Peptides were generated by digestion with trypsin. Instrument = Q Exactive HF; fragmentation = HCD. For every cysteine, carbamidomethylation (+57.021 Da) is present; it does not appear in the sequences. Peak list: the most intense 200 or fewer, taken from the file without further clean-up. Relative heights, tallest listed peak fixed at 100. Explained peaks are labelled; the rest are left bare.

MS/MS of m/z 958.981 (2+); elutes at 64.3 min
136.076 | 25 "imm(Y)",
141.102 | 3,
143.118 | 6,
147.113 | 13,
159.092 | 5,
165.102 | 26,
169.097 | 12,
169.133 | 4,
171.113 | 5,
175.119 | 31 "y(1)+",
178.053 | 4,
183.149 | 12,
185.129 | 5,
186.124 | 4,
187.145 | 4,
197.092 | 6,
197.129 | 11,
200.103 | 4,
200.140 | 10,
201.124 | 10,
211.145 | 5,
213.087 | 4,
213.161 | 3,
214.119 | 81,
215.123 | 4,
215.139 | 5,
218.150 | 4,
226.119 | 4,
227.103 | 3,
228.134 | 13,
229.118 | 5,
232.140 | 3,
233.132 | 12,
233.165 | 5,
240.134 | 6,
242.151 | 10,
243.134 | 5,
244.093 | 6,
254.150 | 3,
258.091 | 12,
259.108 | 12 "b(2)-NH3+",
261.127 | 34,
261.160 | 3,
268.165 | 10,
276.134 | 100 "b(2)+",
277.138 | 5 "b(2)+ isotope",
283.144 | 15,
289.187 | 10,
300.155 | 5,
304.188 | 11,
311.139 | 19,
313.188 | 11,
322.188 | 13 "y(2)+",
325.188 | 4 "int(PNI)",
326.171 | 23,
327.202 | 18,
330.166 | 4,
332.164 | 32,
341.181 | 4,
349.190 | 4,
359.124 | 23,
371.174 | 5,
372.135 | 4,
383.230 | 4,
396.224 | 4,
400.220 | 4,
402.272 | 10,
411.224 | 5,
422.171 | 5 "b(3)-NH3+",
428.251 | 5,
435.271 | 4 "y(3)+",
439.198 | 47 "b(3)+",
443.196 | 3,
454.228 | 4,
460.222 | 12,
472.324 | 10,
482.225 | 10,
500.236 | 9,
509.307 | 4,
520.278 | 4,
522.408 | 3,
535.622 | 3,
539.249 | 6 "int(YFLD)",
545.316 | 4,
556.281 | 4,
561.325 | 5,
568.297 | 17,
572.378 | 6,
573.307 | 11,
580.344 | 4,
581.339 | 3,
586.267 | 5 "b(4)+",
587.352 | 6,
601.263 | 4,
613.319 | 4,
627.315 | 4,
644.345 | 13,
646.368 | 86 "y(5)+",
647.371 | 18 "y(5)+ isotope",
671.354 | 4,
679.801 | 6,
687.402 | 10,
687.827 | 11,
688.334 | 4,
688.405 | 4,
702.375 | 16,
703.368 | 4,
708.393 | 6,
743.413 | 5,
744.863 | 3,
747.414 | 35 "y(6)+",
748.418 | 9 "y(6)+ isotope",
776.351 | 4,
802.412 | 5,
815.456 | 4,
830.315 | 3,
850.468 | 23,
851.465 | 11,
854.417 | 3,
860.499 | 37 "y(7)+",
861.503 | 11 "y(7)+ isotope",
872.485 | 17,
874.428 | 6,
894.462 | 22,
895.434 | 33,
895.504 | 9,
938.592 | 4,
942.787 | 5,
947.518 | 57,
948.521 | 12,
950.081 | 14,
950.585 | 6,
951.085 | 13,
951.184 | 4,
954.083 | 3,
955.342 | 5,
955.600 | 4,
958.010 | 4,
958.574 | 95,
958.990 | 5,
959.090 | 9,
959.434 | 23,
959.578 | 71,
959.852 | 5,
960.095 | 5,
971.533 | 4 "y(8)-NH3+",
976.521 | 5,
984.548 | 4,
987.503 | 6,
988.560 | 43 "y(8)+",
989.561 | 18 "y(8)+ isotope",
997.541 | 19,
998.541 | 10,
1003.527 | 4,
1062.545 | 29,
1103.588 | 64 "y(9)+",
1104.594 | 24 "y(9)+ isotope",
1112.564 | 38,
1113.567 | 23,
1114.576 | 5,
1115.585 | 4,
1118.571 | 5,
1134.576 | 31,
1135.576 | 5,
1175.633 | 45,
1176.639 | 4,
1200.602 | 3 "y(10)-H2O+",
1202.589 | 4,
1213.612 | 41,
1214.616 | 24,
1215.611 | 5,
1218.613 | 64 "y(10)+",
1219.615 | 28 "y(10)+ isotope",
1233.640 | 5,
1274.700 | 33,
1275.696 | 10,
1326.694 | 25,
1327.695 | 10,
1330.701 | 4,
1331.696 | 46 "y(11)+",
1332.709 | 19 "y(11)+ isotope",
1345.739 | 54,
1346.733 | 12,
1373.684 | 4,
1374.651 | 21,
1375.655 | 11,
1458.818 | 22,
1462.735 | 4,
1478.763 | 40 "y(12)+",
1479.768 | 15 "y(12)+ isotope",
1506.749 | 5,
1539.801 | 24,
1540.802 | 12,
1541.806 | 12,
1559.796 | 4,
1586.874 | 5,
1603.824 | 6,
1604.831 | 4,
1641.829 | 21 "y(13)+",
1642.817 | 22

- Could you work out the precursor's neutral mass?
  Computed: 1915.947 Da. Method: (m/z − 1.00728) × 2.

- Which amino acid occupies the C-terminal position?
  Arginine [R].

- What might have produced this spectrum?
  {"FQYFLDN(+0.98)QLTPNIFR": "99%"}

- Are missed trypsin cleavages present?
  None were missed.

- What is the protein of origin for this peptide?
  47 kD protein (slr0609, P74756), residues 297 to 311.

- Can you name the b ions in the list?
  b2, b3 and b4.